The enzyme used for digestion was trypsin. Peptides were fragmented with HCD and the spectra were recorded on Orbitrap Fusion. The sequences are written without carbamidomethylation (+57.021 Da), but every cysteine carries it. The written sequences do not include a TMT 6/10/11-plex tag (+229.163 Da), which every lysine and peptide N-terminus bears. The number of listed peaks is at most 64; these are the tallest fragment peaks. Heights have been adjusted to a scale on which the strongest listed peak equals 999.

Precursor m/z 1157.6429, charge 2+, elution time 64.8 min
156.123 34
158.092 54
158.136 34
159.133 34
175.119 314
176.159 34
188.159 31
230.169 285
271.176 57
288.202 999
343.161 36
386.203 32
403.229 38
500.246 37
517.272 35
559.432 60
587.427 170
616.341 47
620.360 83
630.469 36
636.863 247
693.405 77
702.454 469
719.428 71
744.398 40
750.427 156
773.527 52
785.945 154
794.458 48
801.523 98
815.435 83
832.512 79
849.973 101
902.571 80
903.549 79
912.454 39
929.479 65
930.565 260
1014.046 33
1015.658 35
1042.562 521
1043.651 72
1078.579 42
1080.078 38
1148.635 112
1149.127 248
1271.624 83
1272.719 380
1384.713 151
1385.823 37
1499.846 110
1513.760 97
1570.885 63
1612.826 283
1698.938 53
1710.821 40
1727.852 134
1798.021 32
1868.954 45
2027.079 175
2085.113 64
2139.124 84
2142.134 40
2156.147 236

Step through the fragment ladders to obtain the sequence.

With m/z 1157.6429 and charge 2+, the precursor has a neutral mass of 2313.271 Da.

y-ion series, C-terminus onward, starting at 19.018 (water plus a proton):
y1 175.119: +156.101 = R
y2 288.202: +113.083 = L/I
y3 403.229: +115.027 = D
y4 517.272: +114.043 = N
y5 616.341: +99.069 = V
y6 744.398: +128.057 = Q
y7 815.435: +71.037 = A
y8 929.479: +114.044 = N
y9 1042.562: +113.083 = L/I
y11 1271.624: +229.062 = possibly D + N (order not shown)
y12 1384.713: +113.089 = L/I
y13 1513.760: +129.047 = E
y14 1612.826: +99.066 = V
y15 1727.852: +115.026 = D
Between the last y ion and the whole peptide (MH+): 586.43 = K(+229.16) with the terminal +229.16

In the b series, reading runs from the N-terminus and begins at a proton (1.007):
b1 587.427: +586.420 = K(+229.16) with the terminal +229.16
b2 702.454: +115.027 = D
b3 801.523: +99.069 = V
b4 930.565: +129.042 = E
b5 1043.651: +113.086 = L/I
b7 1272.719: +229.068 = possibly D + N (order not shown)
b9 1499.846: +227.127 = possibly A + R, or L/I + N, or Q + V (order not shown)
b10 1570.885: +71.039 = A
b11 1698.938: +128.053 = Q
b12 1798.021: +99.083 = V
b14 2027.079: +229.058 = possibly D + N (order not shown)
From the last b ion to the whole peptide (MH+ - H2O): 269.19 = possibly L/I + R (order not shown)

So far the sequence reads KDVEL[229.068 Da]LNAQVNDLR, with masses in place of the unread parts. L is written for L/I.

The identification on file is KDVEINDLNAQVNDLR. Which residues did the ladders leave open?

229.068 = ND (calculated 229.070)
Calculated mass 2313.269 Da; observed 2313.271 Da.

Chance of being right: 99%
Peaks accounted for: 158.092 [y1-NH3], 175.119 [y1], 230.169 [whole tag], 271.176 [y2-NH3], 288.202 [y2], 343.161 [int IND], 386.203 [y3-NH3], 403.229 [y3], 500.246 [y4-NH3], 517.272 [y4], 559.432 [a1], 587.427 [b1], 616.341 [y5], 693.405 [b8^2+], 702.454 [b2], 744.398 [y6], 750.427 [b9^2+], 773.527 [a3], 785.945 [b10^2+], 801.523 [b3], 815.435 [y7], 849.973 [b11^2+], 902.571 [a4], 912.454 [y8-NH3], 929.479 [y8], 930.565 [b4], 1014.046 [b14^2+], 1015.658 [a5], 1042.562 [y9], 1043.651 [b5], 1148.635 [prec-H2O^2+], 1149.127 [prec-NH3^2+], 1271.624 [y11], 1272.719 [b7], 1384.713 [y12], 1499.846 [b9], 1513.760 [y13], 1570.885 [b10], 1612.826 [y14], 1698.938 [b11], 1710.821 [y15-NH3], 1727.852 [y15], 1798.021 [b12], 2027.079 [b14]